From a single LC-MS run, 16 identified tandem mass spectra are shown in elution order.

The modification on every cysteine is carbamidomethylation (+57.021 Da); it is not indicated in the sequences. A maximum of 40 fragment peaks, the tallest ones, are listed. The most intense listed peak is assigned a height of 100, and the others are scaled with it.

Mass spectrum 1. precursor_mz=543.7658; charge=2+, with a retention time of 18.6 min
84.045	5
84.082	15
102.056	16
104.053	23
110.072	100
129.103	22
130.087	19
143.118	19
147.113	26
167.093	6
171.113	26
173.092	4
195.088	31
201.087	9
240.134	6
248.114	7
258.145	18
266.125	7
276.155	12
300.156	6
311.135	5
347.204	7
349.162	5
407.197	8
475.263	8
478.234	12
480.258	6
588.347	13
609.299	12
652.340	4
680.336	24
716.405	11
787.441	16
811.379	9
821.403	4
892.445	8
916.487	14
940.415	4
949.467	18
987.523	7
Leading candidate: HGATLEAMEK
Match confidence: 0.99
Modifications: none; Calculated mass: 1085.5175 Da; Matched intensity: 76%; Source protein: Acetyl-CoA acetyltransferase (Pden_2026, A1B3M4); Location: 220-229
Peak assignments: 147.113 -> y1; 276.155 -> y2; 407.197 -> y3; 478.234 -> y4; 821.403 -> y7; 892.445 -> y8; 949.467 -> y9; 195.088 -> b2; 266.125 -> b3; 480.258 -> b5; 609.299 -> b6; 680.336 -> b7; 811.379 -> b8; 940.415 -> b9; 129.103 -> y1-H2O; 130.087 -> y1-NH3; 258.145 -> y2-H2O; 248.114 -> b3-H2O; 349.162 -> b4-H2O; 167.093 -> a2; 652.340 -> a7; 173.092 -> internal AT; 201.087 -> internal EA; 84.045 -> imm(E-H2O); 84.082 -> imm(K-NH3); 102.056 -> imm(E); 104.053 -> imm(M); 110.072 -> imm(H)
Further peaks fit a co-eluting peptide: VAEAQLQTAR (2+), giving 171.113 -> b2; 300.156 -> b3; 347.204 -> y3; 475.263 -> y4; 588.347 -> y5; 716.405 -> y6; 787.441 -> y7; 916.487 -> y8; 987.523 -> y9

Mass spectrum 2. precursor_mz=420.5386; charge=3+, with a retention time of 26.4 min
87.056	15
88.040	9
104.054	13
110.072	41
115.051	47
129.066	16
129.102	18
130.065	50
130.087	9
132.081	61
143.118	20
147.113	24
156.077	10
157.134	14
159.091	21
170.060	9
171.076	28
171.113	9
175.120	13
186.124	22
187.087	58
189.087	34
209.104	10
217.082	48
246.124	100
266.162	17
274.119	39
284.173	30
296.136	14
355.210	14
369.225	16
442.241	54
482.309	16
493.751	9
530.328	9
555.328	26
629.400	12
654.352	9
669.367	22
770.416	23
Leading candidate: SWTDTNLSAHK
Match confidence: 0.99
Modifications: none; Calculated mass: 1258.5942 Da; Matched intensity: 57%; Source protein: Nitrite/sulfite reductase, hemoprotein beta-component, ferrodoxin domain protein (Pden_0655, A1AZS3); Location: 318-328
Peak assignments: 147.113 -> y1; 284.173 -> y2; 355.210 -> y3; 442.241 -> y4; 555.328 -> y5; 669.367 -> y6; 770.416 -> y7; 493.751 -> y9 2+; 274.119 -> b2; 129.102 -> y1-H2O; 130.087 -> y1-NH3; 266.162 -> y2-H2O; 246.124 -> a2; 189.087 -> internal TD-CO; 209.104 -> internal AH; 217.082 -> internal TD; 296.136 -> internal SAH; 87.056 -> imm(N); 88.040 -> imm(D); 110.072 -> imm(H); 159.091 -> imm(W)

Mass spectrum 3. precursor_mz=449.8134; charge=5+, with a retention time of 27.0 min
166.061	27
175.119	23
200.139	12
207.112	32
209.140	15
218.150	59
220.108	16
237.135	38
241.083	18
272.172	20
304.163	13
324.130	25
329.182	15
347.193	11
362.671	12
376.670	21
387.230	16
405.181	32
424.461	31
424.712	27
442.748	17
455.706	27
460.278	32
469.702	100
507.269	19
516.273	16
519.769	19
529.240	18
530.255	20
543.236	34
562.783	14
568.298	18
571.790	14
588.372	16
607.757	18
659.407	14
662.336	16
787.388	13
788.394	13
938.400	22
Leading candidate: GEHVDRDEFEEENAKIEAK
Match confidence: 0.99
Modifications: none; Calculated mass: 2244.0295 Da; Matched intensity: 57%; Source protein: DNA-directed RNA polymerase subunit beta' (rpoC, A1B017); Location: 1272-1290
Peak assignments: 218.150 -> y2; 347.193 -> y3; 460.278 -> y4; 588.372 -> y5; 659.407 -> y6; 387.230 -> y7 2+; 516.273 -> y9 2+; 324.130 -> b3; 405.181 -> b7 2+; 938.400 -> b8; 469.702 -> b8 2+; 543.236 -> b9 2+; 607.757 -> b10 2+; 200.139 -> y2-H2O; 329.182 -> y3-H2O; 442.748 -> y8-H2O 2+; 507.269 -> y9-H2O 2+; 571.790 -> y10-H2O 2+; 209.140 -> internal HV-CO; 237.135 -> internal HV

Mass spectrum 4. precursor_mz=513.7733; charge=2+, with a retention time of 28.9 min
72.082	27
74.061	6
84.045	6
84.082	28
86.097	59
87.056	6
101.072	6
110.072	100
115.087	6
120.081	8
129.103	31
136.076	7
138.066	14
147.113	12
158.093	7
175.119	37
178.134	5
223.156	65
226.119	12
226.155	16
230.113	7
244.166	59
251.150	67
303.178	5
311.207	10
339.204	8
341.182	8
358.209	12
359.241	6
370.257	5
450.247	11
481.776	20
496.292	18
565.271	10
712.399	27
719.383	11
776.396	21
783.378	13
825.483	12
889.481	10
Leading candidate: HLGM(ox)TLNPK
Match confidence: 0.90
Modifications: oxidation on M4; Calculated mass: 1025.5328 Da; Matched intensity: 73%
Peak assignments: 147.113 -> y1; 244.166 -> y2; 358.209 -> y3; 719.383 -> y6; 776.396 -> y7; 889.481 -> y8; 251.150 -> b2; 783.378 -> b7; 129.103 -> y1-H2O; 226.155 -> y2-H2O; 341.182 -> y3-NH3; 712.399 -> y7-CH4SO; 825.483 -> y8-CH4SO; 223.156 -> a2; 481.776 -> p-CH4SO 2+; 74.061 -> imm(T); 84.082 -> imm(K-NH3); 86.097 -> imm(L/I); 87.056 -> imm(N); 110.072 -> imm(H)

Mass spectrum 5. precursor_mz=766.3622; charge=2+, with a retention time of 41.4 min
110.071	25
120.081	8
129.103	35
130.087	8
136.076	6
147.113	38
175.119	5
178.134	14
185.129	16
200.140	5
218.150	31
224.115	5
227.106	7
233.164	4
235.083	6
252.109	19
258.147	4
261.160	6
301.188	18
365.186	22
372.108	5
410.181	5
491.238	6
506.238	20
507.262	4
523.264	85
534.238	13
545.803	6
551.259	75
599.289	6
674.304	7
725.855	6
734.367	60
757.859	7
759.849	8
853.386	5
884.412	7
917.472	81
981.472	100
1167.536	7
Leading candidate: LADNHPGFESVM(ox)AK
Match confidence: 0.90
Modifications: oxidation on M12; Calculated mass: 1530.7137 Da; Matched intensity: 85%; Source protein: Periplasmic binding protein (Pden_2980, A1B6B9); Location: 89-102
Peak assignments: 147.113 -> y1; 218.150 -> y2; 365.186 -> y3; 884.412 -> y8; 981.472 -> y9; 491.238 -> y9 2+; 674.304 -> y12 2+; 185.129 -> b2; 551.259 -> b5; 1167.536 -> b11; 129.103 -> y1-H2O; 130.087 -> y1-NH3; 200.140 -> y2-H2O; 301.188 -> y3-CH4SO; 917.472 -> y9-CH4SO; 534.238 -> b5-NH3; 523.264 -> a5; 734.367 -> p-CH4SO 2+; 757.859 -> p-NH3 2+; 224.115 -> internal NH-CO; 252.109 -> internal NH; 110.071 -> imm(H); 120.081 -> imm(F)

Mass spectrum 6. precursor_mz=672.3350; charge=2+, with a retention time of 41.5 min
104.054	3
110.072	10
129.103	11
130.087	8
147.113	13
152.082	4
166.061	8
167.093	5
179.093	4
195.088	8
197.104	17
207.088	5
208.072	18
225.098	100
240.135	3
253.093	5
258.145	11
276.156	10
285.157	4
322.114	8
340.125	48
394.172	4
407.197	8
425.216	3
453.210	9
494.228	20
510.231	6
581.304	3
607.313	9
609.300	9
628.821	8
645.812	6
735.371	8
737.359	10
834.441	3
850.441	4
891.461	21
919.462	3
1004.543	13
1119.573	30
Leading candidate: SHDLGVQISMEK
Match confidence: 0.99
Modifications: none; Calculated mass: 1342.6551 Da; Matched intensity: 88%
Peak assignments: 147.113 -> y1; 276.156 -> y2; 407.197 -> y3; 494.228 -> y4; 607.313 -> y5; 735.371 -> y6; 834.441 -> y7; 891.461 -> y8; 1004.543 -> y9; 1119.573 -> y10; 628.821 -> y11 2+; 225.098 -> b2; 340.125 -> b3; 453.210 -> b4; 510.231 -> b5; 609.300 -> b6; 737.359 -> b7; 850.441 -> b8; 129.103 -> y1-H2O; 130.087 -> y1-NH3; 258.145 -> y2-H2O; 207.088 -> b2-H2O; 322.114 -> b3-H2O; 919.462 -> b9-H2O; 197.104 -> a2; 425.216 -> a4; 581.304 -> a6; 253.093 -> internal HD; 285.157 -> internal GVQ; 104.054 -> imm(M); 110.072 -> imm(H)

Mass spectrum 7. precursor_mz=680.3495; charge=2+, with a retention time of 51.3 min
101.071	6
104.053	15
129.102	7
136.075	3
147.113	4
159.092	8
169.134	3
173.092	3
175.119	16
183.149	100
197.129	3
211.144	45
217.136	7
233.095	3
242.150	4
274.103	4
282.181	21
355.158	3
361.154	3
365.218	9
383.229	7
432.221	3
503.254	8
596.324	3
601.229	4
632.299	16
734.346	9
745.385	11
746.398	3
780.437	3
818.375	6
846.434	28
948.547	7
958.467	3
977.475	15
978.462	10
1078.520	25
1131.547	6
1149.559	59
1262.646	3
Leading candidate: PIATMTLEAQER
Match confidence: 0.90
Modifications: none; Calculated mass: 1358.6864 Da; Matched intensity: 81%
Peak assignments: 175.119 -> y1; 432.221 -> y3; 503.254 -> y4; 632.299 -> y5; 745.385 -> y6; 846.434 -> y7; 977.475 -> y8; 1078.520 -> y9; 1149.559 -> y10; 1262.646 -> y11; 211.144 -> b2; 282.181 -> b3; 383.229 -> b4; 1131.547 -> y10-H2O; 365.218 -> b4-H2O; 183.149 -> a2; 173.092 -> internal AT; 233.095 -> internal TM; 101.071 -> imm(Q); 104.053 -> imm(M)

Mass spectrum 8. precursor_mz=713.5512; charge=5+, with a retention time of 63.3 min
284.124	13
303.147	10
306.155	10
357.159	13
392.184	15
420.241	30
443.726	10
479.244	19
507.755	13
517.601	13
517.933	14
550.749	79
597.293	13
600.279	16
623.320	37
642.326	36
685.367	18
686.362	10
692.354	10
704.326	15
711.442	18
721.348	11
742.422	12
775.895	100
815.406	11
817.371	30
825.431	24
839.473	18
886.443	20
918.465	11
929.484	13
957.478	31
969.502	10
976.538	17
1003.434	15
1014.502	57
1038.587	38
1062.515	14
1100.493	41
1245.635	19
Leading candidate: YRPPAETAAGPMQAADTWVPAHPGDHPPAAATGVR
Match confidence: 0.90
Modifications: none; Calculated mass: 3562.7164 Da; Matched intensity: 57%; Source protein: propionyl-CoA carboxylase (Pden_3684, A1B8A7); Location: 358-392
Peak assignments: 742.422 -> y8; 839.473 -> y9; 420.241 -> y9 2+; 976.538 -> y10; 1245.635 -> y13; 623.320 -> y13 2+; 775.895 -> y16 2+; 517.601 -> y16 3+; 825.431 -> y17 2+; 918.465 -> y18 2+; 815.406 -> b7; 886.443 -> b8; 443.726 -> b8 2+; 957.478 -> b9; 479.244 -> b9 2+; 1014.502 -> b10; 507.755 -> b10 2+; 721.348 -> b14 2+; 303.147 -> b2-NH3; 929.484 -> a9; 306.155 -> internal PAH; 357.159 -> internal PMQ; 517.933 -> y16 3+ isotope
Further peaks fit a co-eluting peptide: VKLQIEPTEPGEGYSFESK (3+), giving 711.442 -> b6; 817.371 -> y7; 1003.434 -> y9; 1038.587 -> b9; 1100.493 -> y10

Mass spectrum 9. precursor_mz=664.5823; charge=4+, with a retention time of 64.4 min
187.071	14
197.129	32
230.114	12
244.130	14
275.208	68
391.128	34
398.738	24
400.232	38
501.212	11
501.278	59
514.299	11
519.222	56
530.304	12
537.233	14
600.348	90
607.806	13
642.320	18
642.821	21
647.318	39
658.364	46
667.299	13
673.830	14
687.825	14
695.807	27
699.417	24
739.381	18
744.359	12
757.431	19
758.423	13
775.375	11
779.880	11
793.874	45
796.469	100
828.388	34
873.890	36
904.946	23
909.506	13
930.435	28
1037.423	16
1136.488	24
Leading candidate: GEADPRPAMAAHEGPVCLPVVTGPAR
Match confidence: 0.90
Modifications: only the fixed ones; Calculated mass: 2654.3057 Da; Matched intensity: 48%
Peak assignments: 400.232 -> y4; 501.278 -> y5; 600.348 -> y6; 699.417 -> y7; 796.469 -> y8; 398.738 -> y8 2+; 187.071 -> b2; 667.299 -> b13 2+; 695.807 -> b14 2+; 793.874 -> b16 2+; 873.890 -> b17 2+; 930.435 -> b18 2+; 230.114 -> a3; 197.129 -> internal PV

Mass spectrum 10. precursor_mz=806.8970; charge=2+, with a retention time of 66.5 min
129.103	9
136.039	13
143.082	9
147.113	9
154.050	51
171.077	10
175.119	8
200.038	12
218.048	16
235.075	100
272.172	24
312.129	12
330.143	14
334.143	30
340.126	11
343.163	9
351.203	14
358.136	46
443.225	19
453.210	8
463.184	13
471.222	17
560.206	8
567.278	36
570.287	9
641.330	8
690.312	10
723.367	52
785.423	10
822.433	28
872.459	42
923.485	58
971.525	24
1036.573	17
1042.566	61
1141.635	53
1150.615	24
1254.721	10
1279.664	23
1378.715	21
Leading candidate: SM(ox)VENLTVGVSEGFK
Match confidence: 0.99
Modifications: oxidation on M2; Calculated mass: 1611.7814 Da; Matched intensity: 50%; Source protein: Large ribosomal subunit protein uL6 (rplF, A1B042); Location: 70-84
Peak assignments: 147.113 -> y1; 351.203 -> y3; 567.278 -> y5; 723.367 -> y7; 822.433 -> y8; 923.485 -> y9; 1036.573 -> y10; 1150.615 -> y11; 1279.664 -> y12; 1378.715 -> y13; 235.075 -> b2; 334.143 -> b3; 463.184 -> b4; 690.312 -> b6; 129.103 -> y1-H2O; 171.077 -> b2-CH4SO; 560.206 -> b5-NH3; 343.163 -> internal VEN

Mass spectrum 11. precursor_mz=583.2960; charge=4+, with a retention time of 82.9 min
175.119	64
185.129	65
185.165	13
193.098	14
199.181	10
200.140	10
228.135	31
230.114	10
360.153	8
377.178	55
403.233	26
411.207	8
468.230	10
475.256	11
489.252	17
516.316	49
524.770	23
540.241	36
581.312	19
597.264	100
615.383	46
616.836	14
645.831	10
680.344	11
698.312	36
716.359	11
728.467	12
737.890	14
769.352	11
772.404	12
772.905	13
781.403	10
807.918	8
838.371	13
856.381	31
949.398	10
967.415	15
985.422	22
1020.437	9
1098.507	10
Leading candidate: ALLNLGHTFGHALESATGYSDR
Match confidence: 0.99
Modifications: none; Calculated mass: 2329.1451 Da; Matched intensity: 67%; Source protein: 3-dehydroquinate synthase (aroB, A1B1J4); Location: 243-264
Peak assignments: 175.119 -> y1; 377.178 -> y3; 540.241 -> y4; 597.264 -> y5; 698.312 -> y6; 769.352 -> y7; 856.381 -> y8; 985.422 -> y9; 1098.507 -> y10; 185.129 -> b2; 581.312 -> b11 2+; 616.836 -> b12 2+; 737.890 -> b14 2+; 360.153 -> y3-NH3; 838.371 -> y8-H2O; 967.415 -> y9-H2O; 772.404 -> b15-H2O 2+; 772.905 -> b15-NH3 2+; 807.918 -> b16-H2O 2+; 200.140 -> internal LN-CO; 228.135 -> internal LN; 230.114 -> internal ATG

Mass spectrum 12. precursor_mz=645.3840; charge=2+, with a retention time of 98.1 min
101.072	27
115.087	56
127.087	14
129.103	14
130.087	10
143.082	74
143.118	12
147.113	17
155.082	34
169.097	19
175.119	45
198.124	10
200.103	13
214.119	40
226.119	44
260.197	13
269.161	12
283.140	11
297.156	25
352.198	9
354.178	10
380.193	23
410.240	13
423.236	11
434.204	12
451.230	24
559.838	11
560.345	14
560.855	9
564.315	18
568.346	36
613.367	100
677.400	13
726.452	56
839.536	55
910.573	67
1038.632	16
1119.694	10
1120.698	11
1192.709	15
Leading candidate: PGPQALLPILDR
Match confidence: 0.90
Modifications: none; Calculated mass: 1288.7503 Da; Matched intensity: 71%
Peak assignments: 175.119 -> y1; 613.367 -> y5; 726.452 -> y6; 839.536 -> y7; 910.573 -> y8; 1038.632 -> y9; 568.346 -> y10 2+; 1192.709 -> y11; 155.082 -> b2; 380.193 -> b4; 451.230 -> b5; 564.315 -> b6; 677.400 -> b7; 559.838 -> y10-NH3 2+; 434.204 -> b5-NH3; 127.087 -> a2; 352.198 -> a4; 423.236 -> a5; 198.124 -> internal PQ-CO; 200.103 -> internal QA; 226.119 -> internal PQ; 283.140 -> internal GPQ; 297.156 -> internal PQA; 354.178 -> internal GPQA; 410.240 -> internal PQAL; 101.072 -> imm(Q); 560.345 -> y10-NH3 2+ isotope

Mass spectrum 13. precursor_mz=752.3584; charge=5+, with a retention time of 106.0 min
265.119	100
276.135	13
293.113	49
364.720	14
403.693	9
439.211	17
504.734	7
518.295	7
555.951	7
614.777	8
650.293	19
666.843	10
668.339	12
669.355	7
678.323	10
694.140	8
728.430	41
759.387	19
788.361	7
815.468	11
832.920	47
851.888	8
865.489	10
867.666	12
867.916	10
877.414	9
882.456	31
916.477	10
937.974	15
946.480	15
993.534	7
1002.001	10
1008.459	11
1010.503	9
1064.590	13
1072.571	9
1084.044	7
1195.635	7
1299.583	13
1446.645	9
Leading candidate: YEPSNELHQAMYGAFQQVFGQHMAQHPIELTR
Match confidence: 0.90
Modifications: none; Calculated mass: 3756.7566 Da; Matched intensity: 68%; Source protein: Cobyrinic acid a,c-diamide synthase (Pden_2913, A1B653); Location: 349-380
Peak assignments: 518.295 -> y4; 728.430 -> y6; 364.720 -> y6 2+; 865.489 -> y7; 993.534 -> y8; 1064.590 -> y9; 1195.635 -> y10; 666.843 -> y11 2+; 759.387 -> y13 2+; 832.920 -> y14 2+; 882.456 -> y15 2+; 946.480 -> y16 2+; 1010.503 -> y17 2+; 1084.044 -> y18 2+; 293.113 -> b2; 937.974 -> y16-NH3 2+; 1002.001 -> y17-NH3 2+; 265.119 -> a2; 276.135 -> internal FQ; 678.323 -> internal PSNELH

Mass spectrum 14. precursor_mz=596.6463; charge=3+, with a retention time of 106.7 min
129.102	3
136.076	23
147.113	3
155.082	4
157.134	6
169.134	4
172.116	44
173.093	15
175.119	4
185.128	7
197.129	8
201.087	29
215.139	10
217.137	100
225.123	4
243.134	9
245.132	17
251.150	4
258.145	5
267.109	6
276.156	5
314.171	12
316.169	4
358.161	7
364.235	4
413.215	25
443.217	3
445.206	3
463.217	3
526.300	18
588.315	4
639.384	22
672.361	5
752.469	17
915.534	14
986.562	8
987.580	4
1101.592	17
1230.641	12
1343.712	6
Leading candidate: MIAELEDAYILLHEK
Match confidence: 0.99
Modifications: none; Calculated mass: 1786.9175 Da; Matched intensity: 86%; Source protein: Chaperonin GroEL (groEL1, A1B877); Location: 211-225
Peak assignments: 147.113 -> y1; 276.156 -> y2; 413.215 -> y3; 526.300 -> y4; 639.384 -> y5; 752.469 -> y6; 915.534 -> y7; 986.562 -> y8; 1101.592 -> y9; 1230.641 -> y10; 1343.712 -> y11; 672.361 -> y11 2+; 245.132 -> b2; 316.169 -> b3; 445.206 -> b4; 129.102 -> y1-H2O; 258.145 -> y2-H2O; 217.137 -> a2; 157.134 -> internal IA-CO; 173.093 -> internal AE-CO; 185.128 -> internal IA; 201.087 -> internal AE; 215.139 -> internal EL-CO; 225.123 -> internal EL-H2O; 243.134 -> internal EL; 251.150 -> internal LH; 267.109 -> internal HE; 314.171 -> internal IAE; 358.161 -> internal LED; 364.235 -> internal LLH; 443.217 -> internal AELE; 463.217 -> internal DAYI; 136.076 -> imm(Y)

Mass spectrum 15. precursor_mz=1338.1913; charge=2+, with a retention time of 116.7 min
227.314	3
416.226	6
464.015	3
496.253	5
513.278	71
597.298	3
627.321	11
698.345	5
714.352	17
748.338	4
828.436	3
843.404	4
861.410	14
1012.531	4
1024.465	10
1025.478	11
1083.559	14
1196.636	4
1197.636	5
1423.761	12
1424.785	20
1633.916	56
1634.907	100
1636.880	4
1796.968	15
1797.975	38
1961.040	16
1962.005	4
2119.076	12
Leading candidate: IGTGGTAGTYYPIGGLIANAISNPPGSR
Match confidence: 0.90
Modifications: none; Calculated mass: 2674.3715 Da; Matched intensity: 75%; Source protein: TRAP transporter solute receptor, TAXI family (Pden_0664, A1AZT2); Location: 30-57
Peak assignments: 416.226 -> y4; 513.278 -> y5; 627.321 -> y6; 714.352 -> y7; 1012.531 -> y10; 1083.559 -> y11; 1196.636 -> y12; 1423.761 -> y15; 1633.916 -> y17; 1796.968 -> y18; 1962.005 -> b21; 496.253 -> y5-NH3; 597.298 -> b8-H2O; 698.345 -> b9-H2O; 861.410 -> b10-H2O; 1024.465 -> b11-H2O; 1197.636 -> y12 isotope; 1634.907 -> y17 isotope

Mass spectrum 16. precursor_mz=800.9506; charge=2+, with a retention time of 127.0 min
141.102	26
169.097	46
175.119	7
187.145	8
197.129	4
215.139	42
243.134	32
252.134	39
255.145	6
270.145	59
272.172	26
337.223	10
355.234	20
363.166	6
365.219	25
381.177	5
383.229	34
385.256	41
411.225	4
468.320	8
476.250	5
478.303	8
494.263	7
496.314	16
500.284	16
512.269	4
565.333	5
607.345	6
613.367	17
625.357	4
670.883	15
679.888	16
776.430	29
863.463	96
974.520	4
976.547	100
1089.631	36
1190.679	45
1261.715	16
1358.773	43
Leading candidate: IEPATILSYLDLPR
Match confidence: 0.99
Modifications: none; Calculated mass: 1599.8872 Da; Matched intensity: 88%; Source protein: Outer membrane protein assembly factor BamA (bamA, A1B971); Location: 46-59
Peak assignments: 175.119 -> y1; 272.172 -> y2; 385.256 -> y3; 500.284 -> y4; 613.367 -> y5; 776.430 -> y6; 863.463 -> y7; 976.547 -> y8; 1089.631 -> y9; 1190.679 -> y10; 1261.715 -> y11; 1358.773 -> y12; 679.888 -> y12 2+; 243.134 -> b2; 411.225 -> b4; 512.269 -> b5; 625.357 -> b6; 255.145 -> y2-NH3; 670.883 -> y12-H2O 2+; 494.263 -> b5-H2O; 607.345 -> b6-H2O; 215.139 -> a2; 383.229 -> a4; 141.102 -> internal PA-CO; 169.097 -> internal PA; 252.134 -> internal PAT-H2O; 270.145 -> internal PAT; 496.314 -> internal PATIL

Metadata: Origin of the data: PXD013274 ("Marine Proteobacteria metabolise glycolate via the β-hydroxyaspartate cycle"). Taxonomy: Paracoccus denitrificans PD1222. Mid-exponential cells in minimal medium with succinate or glycolate; SDS lysis with heat and sonication, TCEP reduction, iodoacetamide alkylation, SP3 cleanup, trypsin digestion, C18 desalting; LC-MS/MS on Q Exactive. Sample conditions: strain: PD1222; material: cells; time: mid-exponential phase; extract: SDS lysate, tryptic peptides (SP3). Digestion protease: trypsin. Note that the instrument was Q Exactive.